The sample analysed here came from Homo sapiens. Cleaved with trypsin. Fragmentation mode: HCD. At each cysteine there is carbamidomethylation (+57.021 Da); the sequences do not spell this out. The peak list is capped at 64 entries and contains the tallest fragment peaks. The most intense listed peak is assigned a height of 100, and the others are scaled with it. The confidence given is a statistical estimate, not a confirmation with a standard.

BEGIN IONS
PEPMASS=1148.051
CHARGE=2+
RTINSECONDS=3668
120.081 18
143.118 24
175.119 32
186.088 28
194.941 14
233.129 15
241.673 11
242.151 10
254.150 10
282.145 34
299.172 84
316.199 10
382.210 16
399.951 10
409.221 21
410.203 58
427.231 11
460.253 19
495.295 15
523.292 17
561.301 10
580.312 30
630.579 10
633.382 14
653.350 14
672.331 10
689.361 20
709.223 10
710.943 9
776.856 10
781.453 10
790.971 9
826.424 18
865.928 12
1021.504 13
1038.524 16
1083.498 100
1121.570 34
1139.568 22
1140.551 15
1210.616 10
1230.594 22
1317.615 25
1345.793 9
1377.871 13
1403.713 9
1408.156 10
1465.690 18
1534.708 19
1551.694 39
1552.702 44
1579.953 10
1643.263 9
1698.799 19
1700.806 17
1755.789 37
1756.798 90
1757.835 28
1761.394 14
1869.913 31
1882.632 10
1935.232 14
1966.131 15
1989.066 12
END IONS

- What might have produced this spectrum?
  QGLQLGFSFSFPCHQTGLDR (almost certain, 99%)

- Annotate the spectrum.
  175.119  y1
460.253  y4
561.301  y5
689.361  y6
826.424  y7
1083.498  y9
1317.615  y11
1551.694  y13
1755.789  y15
186.088  b2
299.172  b3
427.231  b4
672.331  y6-NH3
282.145  b3-NH3
409.221  b4-H2O
410.203  b4-NH3
523.292  b5-NH3
580.312  b6-NH3
242.151  int(LQ)
120.081  imm F
1552.702  y13 13C

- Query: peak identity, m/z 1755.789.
  m/z 1755.789 represents y15, namely the last 15 residues (GFSFSFPCHQTGLDR), charge 1+.

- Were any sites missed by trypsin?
  There are none.

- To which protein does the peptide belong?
  Hexokinase-3 (HK3, P52790), residues 159 to 178.